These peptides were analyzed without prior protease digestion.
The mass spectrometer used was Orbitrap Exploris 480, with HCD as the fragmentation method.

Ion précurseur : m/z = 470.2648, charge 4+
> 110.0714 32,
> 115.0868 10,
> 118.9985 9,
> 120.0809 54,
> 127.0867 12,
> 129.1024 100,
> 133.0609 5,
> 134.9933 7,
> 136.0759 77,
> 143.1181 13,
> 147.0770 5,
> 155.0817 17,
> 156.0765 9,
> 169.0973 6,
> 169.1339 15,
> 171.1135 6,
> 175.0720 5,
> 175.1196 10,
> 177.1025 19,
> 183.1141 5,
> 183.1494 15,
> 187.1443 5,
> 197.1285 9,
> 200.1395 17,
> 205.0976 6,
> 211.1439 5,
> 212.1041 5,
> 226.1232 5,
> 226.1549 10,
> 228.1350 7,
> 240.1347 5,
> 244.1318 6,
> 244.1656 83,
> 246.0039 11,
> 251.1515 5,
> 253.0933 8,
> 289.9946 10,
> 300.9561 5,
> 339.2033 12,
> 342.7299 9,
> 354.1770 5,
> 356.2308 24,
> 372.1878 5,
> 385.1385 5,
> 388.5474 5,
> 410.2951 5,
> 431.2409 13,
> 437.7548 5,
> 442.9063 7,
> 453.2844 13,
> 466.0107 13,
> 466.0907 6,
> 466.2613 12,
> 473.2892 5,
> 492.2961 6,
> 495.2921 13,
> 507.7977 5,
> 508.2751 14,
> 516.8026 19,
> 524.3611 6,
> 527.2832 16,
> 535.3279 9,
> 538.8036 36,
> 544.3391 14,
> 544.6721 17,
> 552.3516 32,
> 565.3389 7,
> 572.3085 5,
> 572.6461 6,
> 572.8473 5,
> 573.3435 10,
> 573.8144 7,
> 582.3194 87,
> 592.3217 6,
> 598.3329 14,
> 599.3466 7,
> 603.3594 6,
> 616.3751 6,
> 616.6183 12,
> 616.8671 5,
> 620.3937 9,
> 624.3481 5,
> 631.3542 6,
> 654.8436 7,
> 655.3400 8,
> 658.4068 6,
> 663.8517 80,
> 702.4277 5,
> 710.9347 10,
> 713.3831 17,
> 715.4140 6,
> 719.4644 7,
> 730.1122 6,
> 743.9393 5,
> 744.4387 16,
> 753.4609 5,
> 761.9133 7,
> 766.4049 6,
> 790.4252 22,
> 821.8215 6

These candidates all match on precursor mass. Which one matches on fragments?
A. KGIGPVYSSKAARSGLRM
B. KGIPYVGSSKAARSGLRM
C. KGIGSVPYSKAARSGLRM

A
b and y ions that find a matching peak: 16 for A, 8 for B and 8 for C.

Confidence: confident
Assignments: 790.4252 (y7) | 431.2409 (y8(2+)) | 495.2921 (y9(2+)) | 538.8036 (y10(2+)) | 582.3194 (y11(2+)) | 388.5474 (y11(3+)) | 663.8517 (y12(2+)) | 442.9063 (y12(3+)) | 713.3831 (y13(2+)) | 761.9133 (y14(2+)) | 508.2751 (y14(3+)) | 527.2832 (y15(3+)) | 356.2308 (b4) | 453.2844 (b5) | 552.3516 (b6) | 715.4140 (b7) | 573.8144 (y11-17(2+)) | 654.8436 (y12-18(2+)) | 655.3400 (y12-17(2+)) | 169.0973 (b2-17) | 339.2033 (b4-17) | 535.3279 (b6-17) | 466.0107 (prec-17(4+)) | 228.1350 (int GIG) | 136.0759 (imm Y) | 466.2613 (prec-17(4+) iso1)